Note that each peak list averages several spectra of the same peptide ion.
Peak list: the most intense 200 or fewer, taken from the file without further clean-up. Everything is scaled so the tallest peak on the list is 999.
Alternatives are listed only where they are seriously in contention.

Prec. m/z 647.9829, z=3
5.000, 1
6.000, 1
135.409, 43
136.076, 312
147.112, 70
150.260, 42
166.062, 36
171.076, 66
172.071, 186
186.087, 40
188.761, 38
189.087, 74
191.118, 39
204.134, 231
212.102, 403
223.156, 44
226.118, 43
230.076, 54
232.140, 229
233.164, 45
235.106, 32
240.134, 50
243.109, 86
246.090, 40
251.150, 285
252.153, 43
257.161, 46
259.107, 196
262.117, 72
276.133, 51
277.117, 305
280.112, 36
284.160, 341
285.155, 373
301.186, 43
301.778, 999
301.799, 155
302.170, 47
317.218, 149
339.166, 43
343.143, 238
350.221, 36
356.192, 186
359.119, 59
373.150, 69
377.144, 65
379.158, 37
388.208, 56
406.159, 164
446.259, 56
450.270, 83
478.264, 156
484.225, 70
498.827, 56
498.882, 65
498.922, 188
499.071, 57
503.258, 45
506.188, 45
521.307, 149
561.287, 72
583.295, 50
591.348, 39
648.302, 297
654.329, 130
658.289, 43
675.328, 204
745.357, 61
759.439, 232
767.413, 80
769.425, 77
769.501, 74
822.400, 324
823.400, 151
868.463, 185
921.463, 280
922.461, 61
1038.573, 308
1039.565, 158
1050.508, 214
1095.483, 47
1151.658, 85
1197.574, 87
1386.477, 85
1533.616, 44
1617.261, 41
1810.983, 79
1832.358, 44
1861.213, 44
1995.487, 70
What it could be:
1. NGLAFNQFEVFNDELGK (near certain, 99%)
Chemical formula: C88H128N22O28 | Explained intensity: 28% | Cleavages seen: 14 of 16 | Taxon: Escherichia coli | Residues the ladder does not order: N1-G2, N6-Q7
Annotated peaks: 147.112 (y(1)), 204.134 (y(2)), 317.218 (y(3)), 446.259 (y(4)), 561.287 (y(5)), 675.328 (y(6)), 822.400 (y(7)), 921.463 (y(8)), 1050.508 (y(9)), 1197.574 (y(10)), 172.071 (b(2)), 285.155 (b(3)), 356.192 (b(4)), 503.258 (b(5)), 745.357 (b(7)), 339.166 (b(4)-17), 257.161 (a(3)), 359.119 (NDE internal), 377.144 (FND internal), 506.188 (FNDE internal), 823.400 (y(7) iso1), 922.461 (y(8) iso1)

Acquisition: The sample was sourced from Escherichia coli. These are HCD spectra.